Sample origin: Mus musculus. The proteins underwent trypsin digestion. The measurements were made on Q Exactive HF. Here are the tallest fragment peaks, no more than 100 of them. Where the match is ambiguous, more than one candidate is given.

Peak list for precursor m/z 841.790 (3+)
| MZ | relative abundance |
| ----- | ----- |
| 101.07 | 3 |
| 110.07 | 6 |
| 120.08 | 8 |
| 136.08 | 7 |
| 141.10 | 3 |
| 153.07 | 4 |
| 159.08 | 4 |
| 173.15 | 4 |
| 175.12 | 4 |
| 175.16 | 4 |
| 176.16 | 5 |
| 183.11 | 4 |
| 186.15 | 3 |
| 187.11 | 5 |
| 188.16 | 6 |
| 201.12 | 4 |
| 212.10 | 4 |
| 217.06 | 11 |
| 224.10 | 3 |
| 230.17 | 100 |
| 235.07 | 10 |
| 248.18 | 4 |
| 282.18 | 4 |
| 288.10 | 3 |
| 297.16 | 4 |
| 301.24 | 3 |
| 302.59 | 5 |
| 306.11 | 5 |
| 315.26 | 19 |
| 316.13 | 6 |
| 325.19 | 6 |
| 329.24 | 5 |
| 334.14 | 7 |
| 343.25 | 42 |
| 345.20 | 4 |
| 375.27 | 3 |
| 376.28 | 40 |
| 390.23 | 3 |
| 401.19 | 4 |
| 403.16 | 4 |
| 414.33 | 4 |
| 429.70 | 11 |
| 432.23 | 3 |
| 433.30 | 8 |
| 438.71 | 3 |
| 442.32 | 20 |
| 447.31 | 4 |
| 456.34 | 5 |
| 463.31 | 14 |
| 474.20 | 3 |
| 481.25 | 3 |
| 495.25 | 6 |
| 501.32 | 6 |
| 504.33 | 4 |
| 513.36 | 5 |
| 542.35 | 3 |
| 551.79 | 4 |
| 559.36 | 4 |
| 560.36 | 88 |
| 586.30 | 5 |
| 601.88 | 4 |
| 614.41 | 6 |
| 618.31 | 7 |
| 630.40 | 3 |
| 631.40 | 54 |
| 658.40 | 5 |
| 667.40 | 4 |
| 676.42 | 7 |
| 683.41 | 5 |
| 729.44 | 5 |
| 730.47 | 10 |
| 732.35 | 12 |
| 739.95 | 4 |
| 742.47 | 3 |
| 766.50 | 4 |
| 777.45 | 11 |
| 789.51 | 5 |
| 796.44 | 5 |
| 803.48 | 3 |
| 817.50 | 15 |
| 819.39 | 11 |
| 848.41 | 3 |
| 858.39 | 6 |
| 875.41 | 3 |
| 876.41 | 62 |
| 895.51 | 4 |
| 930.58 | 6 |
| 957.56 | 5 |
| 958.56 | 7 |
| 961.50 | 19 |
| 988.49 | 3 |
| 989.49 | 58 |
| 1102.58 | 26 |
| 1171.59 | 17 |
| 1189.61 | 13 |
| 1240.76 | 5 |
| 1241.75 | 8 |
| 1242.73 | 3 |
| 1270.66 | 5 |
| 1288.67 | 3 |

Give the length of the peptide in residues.
Its length is 20 residues.

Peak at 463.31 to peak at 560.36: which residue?
Subtraction gives 97.05, which matches the residue mass of proline (P) (97.05).

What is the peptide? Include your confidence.
[TMT6plex]-DSWNSGIISVM[Oxidation]SALSVAPSK[TMT6plex] 99%

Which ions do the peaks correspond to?
whole tag (230.17), y3 (560.36), b6 (876.41), b7 (989.49), y4 (631.40), y1 (376.28), b8 (1102.58), a7 (961.50), b9-18 (1171.59), y6 (817.50), y2 (463.31), b9 (1189.61), b4 (732.35), internal-M[Oxidation]S-18 (217.06), b5 (819.39), internal-M[Oxidation]S (235.07), y5 (730.47), internal-SVM[Oxidation] (334.14), b3 (618.31), y7 (930.58), internal-SVM[Oxidation]-18 (316.13), b6-18 (858.39), internal-SV (187.11), b10-18 (1270.66), internal-M[Oxidation]SA (306.11), internal-SA (159.08), b1 (345.20), internal-IS-18 (183.11), internal-IS (201.12), internal-M[Oxidation]SA-18 (288.10), b2 (432.23), a6 (848.41), b10 (1288.67), y3-18 (542.35)
Probable second peptide in the scan: [TMT6plex]-ILGYIVEYQK[TMT6plex] [z=2] - b2 (456.34), y2 (504.33), b3 (513.36), y3 (667.40), b4 (676.42), b5 (789.51), y4 (796.44), y5 (895.51)